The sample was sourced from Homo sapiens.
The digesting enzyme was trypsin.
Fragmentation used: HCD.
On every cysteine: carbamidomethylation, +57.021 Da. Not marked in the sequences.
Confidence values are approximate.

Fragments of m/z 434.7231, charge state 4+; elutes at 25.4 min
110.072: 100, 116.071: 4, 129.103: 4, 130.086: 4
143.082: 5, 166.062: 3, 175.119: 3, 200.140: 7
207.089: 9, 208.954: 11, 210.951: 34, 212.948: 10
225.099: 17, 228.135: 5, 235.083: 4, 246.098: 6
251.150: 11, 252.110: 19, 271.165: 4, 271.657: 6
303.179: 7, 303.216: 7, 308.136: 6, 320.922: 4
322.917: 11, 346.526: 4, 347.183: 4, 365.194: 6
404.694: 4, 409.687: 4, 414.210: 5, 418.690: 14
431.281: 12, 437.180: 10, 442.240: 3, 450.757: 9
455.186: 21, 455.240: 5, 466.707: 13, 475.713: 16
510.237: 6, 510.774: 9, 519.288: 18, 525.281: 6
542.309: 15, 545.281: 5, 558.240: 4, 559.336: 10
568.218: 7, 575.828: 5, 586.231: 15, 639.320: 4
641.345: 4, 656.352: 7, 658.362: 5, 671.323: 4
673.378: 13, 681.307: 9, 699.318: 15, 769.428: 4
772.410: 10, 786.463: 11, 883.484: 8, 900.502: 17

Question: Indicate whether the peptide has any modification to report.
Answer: No modification to report.

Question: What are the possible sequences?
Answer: HSTEMLHNLNQQRK [near certain, 99%]

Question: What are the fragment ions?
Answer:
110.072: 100 [immonium H], 116.071: 4 [?], 129.103: 4 [y1-H2O+], 130.086: 4 [y1-NH3+]
143.082: 5 [?], 166.062: 3 [?], 175.119: 3 [?], 200.140: 7 [int(NL-CO)]
207.089: 9 [b2-H2O+], 208.954: 11 [?], 210.951: 34 [?], 212.948: 10 [?]
225.099: 17 [b2+], 228.135: 5 [int(NL)], 235.083: 4 [?], 246.098: 6 [?]
251.150: 11 [int(LH)], 252.110: 19 [int(HN)], 271.165: 4 [?], 271.657: 6 [y4-NH3++]
303.179: 7 [?], 303.216: 7 [y2+], 308.136: 6 [b3-H2O+], 320.922: 4 [?]
322.917: 11 [?], 346.526: 4 [y8+++], 347.183: 4 [?], 365.194: 6 [int(LHN)]
404.694: 4 [?], 409.687: 4 [b7-H2O++], 414.210: 5 [?], 418.690: 14 [b7++]
431.281: 12 [?], 437.180: 10 [b4-H2O+], 442.240: 3 [y7-NH3++], 450.757: 9 [y7++]
455.186: 21 [b4+], 455.240: 5 [?], 466.707: 13 [b8-H2O++], 475.713: 16 [b8++]
510.237: 6 [?], 510.774: 9 [y8-NH3++], 519.288: 18 [y8++], 525.281: 6 [?]
542.309: 15 [y4-NH3+], 545.281: 5 [?], 558.240: 4 [a5+], 559.336: 10 [y4+]
568.218: 7 [b5-H2O+], 575.828: 5 [y9++], 586.231: 15 [b5+], 639.320: 4 [?]
641.345: 4 [y10++], 656.352: 7 [y5-NH3+], 658.362: 5 [?], 671.323: 4 [a6+]
673.378: 13 [y5+], 681.307: 9 [b6-H2O+], 699.318: 15 [b6+], 769.428: 4 [y6-NH3+]
772.410: 10 [?], 786.463: 11 [y6+], 883.484: 8 [y7-NH3+], 900.502: 17 [y7+]

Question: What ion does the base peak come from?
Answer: The ion at m/z 110.072 is immonium H, corresponding to the immonium ion of histidine.

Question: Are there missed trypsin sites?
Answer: Total missed: 1 (after R13).